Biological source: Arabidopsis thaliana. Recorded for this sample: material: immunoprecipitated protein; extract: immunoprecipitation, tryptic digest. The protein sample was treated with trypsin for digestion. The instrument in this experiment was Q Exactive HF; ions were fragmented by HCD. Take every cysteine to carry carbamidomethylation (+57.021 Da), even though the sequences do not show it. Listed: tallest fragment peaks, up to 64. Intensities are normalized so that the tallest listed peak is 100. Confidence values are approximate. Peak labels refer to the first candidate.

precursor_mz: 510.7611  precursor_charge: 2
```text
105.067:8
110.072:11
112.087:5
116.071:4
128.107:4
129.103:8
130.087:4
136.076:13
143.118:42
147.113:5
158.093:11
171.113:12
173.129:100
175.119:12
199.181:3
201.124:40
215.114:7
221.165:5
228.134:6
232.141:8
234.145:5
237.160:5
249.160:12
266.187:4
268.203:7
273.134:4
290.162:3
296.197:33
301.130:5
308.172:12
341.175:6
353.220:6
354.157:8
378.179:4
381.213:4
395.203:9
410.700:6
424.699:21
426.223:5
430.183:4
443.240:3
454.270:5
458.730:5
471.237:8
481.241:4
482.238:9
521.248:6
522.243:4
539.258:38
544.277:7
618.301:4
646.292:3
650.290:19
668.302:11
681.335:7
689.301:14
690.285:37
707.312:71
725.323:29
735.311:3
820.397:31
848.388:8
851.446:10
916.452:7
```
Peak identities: -
Ranking: unassigned